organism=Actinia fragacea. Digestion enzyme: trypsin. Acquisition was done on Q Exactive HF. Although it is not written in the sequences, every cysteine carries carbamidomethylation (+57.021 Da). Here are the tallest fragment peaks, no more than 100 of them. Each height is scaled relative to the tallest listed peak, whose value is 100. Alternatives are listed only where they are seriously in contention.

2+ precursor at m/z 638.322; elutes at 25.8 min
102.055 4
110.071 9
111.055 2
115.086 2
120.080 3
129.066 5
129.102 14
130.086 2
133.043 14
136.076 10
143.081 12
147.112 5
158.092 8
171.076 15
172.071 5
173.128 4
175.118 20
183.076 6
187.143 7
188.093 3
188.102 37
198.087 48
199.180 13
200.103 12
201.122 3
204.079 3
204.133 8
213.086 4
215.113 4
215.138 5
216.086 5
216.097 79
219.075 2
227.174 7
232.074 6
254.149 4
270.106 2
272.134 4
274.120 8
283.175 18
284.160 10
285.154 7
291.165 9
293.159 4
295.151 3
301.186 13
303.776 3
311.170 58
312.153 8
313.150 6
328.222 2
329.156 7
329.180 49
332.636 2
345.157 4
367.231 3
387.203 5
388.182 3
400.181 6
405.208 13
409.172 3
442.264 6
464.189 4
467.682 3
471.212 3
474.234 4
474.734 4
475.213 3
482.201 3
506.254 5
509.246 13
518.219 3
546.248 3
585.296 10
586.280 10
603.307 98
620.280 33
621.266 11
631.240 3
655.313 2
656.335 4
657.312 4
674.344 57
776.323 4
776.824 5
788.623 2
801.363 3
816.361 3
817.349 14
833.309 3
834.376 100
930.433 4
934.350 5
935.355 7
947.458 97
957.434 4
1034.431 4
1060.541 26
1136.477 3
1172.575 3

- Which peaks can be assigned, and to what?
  [(147.112, "y1"), (204.133, "y2"), (291.165, "y3"), (405.208, "y4"), (506.254, "y5"), (603.307, "y6"), (674.344, "y7"), (834.376, "y8"), (947.458, "y9"), (474.234, "y9^2"), (1060.541, "y10"), (216.097, "b2"), (329.180, "b3"), (442.264, "b4"), (129.102, "y1-18"), (130.086, "y1-17"), (388.182, "y4-17"), (585.296, "y6-18"), (586.280, "y6-17"), (656.335, "y7-18"), (657.312, "y7-17"), (816.361, "y8-18"), (817.349, "y8-17"), (930.433, "y9-17"), (198.087, "b2-18"), (311.170, "b3-18"), (312.153, "b3-17"), (188.102, "a2"), (301.186, "a3"), (187.143, "internal-TI-28"), (199.180, "internal-II-28"), (204.079, "internal-CA-28"), (215.138, "internal-TI"), (227.174, "internal-II"), (232.074, "internal-CA"), (274.120, "internal-IC"), (313.150, "internal-PTN"), (328.222, "internal-TII"), (345.157, "internal-ICA"), (387.203, "internal-IIC"), (400.181, "internal-PTNS"), (133.043, "Imm-C(cam)"), (474.734, "y9^2+i")]

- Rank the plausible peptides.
  NTIICAPTNSGK (99%)

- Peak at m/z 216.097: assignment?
  m/z 216.097 is assigned as b2, that is, the first 2 residues (NT), charge 1+.

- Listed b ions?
  b2, b3 and b4.